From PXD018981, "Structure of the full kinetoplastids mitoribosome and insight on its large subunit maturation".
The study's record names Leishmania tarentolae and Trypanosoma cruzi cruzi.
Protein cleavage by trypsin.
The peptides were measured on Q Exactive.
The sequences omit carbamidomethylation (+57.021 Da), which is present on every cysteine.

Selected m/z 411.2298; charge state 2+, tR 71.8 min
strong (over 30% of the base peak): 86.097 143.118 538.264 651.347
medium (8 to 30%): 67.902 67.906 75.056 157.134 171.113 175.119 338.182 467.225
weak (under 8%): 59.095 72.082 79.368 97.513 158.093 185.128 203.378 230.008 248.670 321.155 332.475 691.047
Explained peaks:
mz,ion
175.119,y1
338.182,y2
467.225,y3
538.264,y4
651.347,y5
171.113,b2
158.093,y1-NH3
321.155,y2-NH3
143.118,a2
157.134,internal-LA-CO
185.128,internal-LA
86.097,imm L/I
First choice: GILAEYR
Estimated confidence: 99%
Mods: none | Formula: C37H60N10O11 | Bond coverage: 5 of 6 | Precursor neutral mass: 820.445 Da | Residues the ladder does not order: G1-I2